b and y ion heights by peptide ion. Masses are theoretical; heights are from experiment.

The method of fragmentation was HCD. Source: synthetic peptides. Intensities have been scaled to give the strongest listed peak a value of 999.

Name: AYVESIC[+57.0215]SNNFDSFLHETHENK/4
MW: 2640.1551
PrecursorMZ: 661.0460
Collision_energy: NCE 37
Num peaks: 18
147.11 257 y1
235.11 999 b2
261.16 357 y2
334.18 191 b3
390.20 81 y3
447.71 169 y7 2+
463.22 90 b4
504.25 105 y8 2+
527.26 174 y4
621.30 152 y10 2+
628.30 183 y5
678.81 157 y11 2+
752.35 135 y12 2+
757.35 194 y6
809.37 104 y13 2+
894.41 412 y7
1007.49 162 y8
1356.62 91 y11

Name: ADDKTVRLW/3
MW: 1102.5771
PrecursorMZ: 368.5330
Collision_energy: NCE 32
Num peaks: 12
187.07 35 b2
205.10 147 y1
318.18 47 y2
393.71 34 b7 2+
401.75 69 y6 2+
450.25 67 b8 2+
459.26 59 y7 2+
474.28 235 y3
516.78 45 y8 2+
573.35 437 y4
674.40 999 y5
802.49 95 y6

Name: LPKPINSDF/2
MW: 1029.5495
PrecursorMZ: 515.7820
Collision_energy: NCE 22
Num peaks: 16
166.09 999 y1
211.14 96 b2
281.11 165 y2
332.21 16 b6 2+
339.24 117 b3
368.15 59 y3
433.24 714 b8 2+
459.24 746 y8 2+
482.19 46 y4
549.38 103 b5
663.42 131 b6
692.33 166 y6
750.45 123 b7
820.42 163 y7
865.48 377 b8
917.47 283 y8

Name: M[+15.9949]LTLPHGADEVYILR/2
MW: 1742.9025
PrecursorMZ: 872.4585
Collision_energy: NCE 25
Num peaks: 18
175.12 94 y1
261.13 240 b2
288.20 28 y2
362.17 156 b3
383.70 28 b7 2+
475.26 79 b4
586.81 89 y10 2+
635.33 398 y11 2+
691.88 115 y12 2+
709.37 59 b6
742.40 129 y13 2+
792.46 75 y6
907.49 51 y7
1035.55 216 y9
1172.61 53 y10
1269.66 999 y11
1382.74 58 y12
1483.79 39 y13

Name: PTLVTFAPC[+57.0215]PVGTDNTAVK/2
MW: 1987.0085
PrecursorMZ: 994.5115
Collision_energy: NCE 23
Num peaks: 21
147.11 16 y1
246.18 15 y2
312.19 72 b3
317.22 16 y3
411.26 213 b4
512.31 105 b5
532.31 63 y5
659.38 211 b6
730.41 636 b7
805.41 82 y8
838.92 13 y16 2+
895.46 20 y17 2+
987.50 66 b9
1001.53 121 y10
1161.56 26 y11
1183.62 54 b11
1240.64 19 b12
1258.61 999 y12
1329.65 274 y13
1476.72 79 y14
1577.76 83 y15

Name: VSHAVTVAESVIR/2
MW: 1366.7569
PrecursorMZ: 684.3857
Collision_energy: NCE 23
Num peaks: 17
175.12 147 y1
324.17 319 b3
387.23 44 y7 2+
395.20 415 b4
474.30 66 y4
494.27 442 b5
591.34 999 y11 2+
603.35 90 y5
634.85 387 y12 2+
674.38 226 y6
694.39 95 b7
765.43 67 b8
773.45 131 y7
874.50 677 y8
894.47 32 b9
973.57 549 y9
1044.60 439 y10

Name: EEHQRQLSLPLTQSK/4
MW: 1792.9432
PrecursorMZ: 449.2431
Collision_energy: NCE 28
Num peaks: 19
147.11 112 y1
232.13 23 y4 2+
234.14 215 y2
336.83 16 b8 3+
337.20 481 y6 2+
362.20 83 y3
404.69 111 b6 2+
461.23 208 b7 2+
463.25 889 y4
504.75 999 b8 2+
524.21 15 b4
561.29 579 b9 2+
576.34 287 y5
609.81 79 b10 2+
666.36 21 b11 2+
673.39 288 y6
921.45 17 b7
1008.49 56 b8
1121.57 20 b9

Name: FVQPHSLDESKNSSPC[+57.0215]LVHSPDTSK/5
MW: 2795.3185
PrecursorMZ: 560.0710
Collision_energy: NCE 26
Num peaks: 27
147.11 127 y1
234.14 51 y2
247.14 467 b2
335.19 227 y3
375.20 45 b3
386.19 235 y7 2+
414.20 26 y11 3+
435.72 46 y8 2+
492.26 20 y9 2+
547.27 186 y5
552.94 58 y15 3+
572.28 41 y10 2+
620.80 358 y11 2+
624.96 129 y17 3+
634.30 247 y6
663.31 145 y18 3+
664.32 152 y12 2+
701.00 53 y19 3+
707.84 136 y13 2+
730.01 332 y20 3+
764.86 227 y14 2+
771.36 240 y7
775.70 165 y21 3+
808.05 999 y22 3+
870.43 65 y8
1094.51 81 y20 2+
1240.60 22 y11

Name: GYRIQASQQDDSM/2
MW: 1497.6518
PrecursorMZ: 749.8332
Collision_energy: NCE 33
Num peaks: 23
150.06 552 y1
221.09 37 b2
237.09 826 y2
345.19 26 b6 2+
352.12 27 y3
377.19 542 b3
388.71 66 b7 2+
452.74 61 b8 2+
467.14 21 y4
490.28 266 b4
516.76 79 b9 2+
595.20 96 y5
618.34 999 b5
675.31 18 b12 2+
689.37 787 b6
723.26 21 y6
776.40 576 b7
904.46 799 b8
1032.52 447 b9
1147.55 402 b10
1262.58 476 b11
1278.57 30 y11
1349.61 63 b12

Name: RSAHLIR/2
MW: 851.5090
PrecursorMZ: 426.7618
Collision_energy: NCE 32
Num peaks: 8
175.12 999 y1
283.16 214 b5 2+
339.71 110 b6 2+
452.24 269 b4
565.32 372 b5
609.38 108 y5
678.40 232 b6
696.42 292 y6

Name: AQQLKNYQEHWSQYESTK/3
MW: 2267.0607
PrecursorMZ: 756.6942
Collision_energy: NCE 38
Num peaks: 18
147.11 582 y1
200.10 999 b2
248.16 293 y2
328.16 489 b3
335.19 626 y3
441.25 74 b4
464.24 248 y4
583.27 173 y9 2+
620.81 136 b10 2+
627.30 343 y5
755.36 151 y6
842.39 536 y7
850.37 144 y13 2+
914.42 260 y14 2+
1028.47 535 y8
1103.55 70 b9
1165.53 174 y9
1294.57 58 y10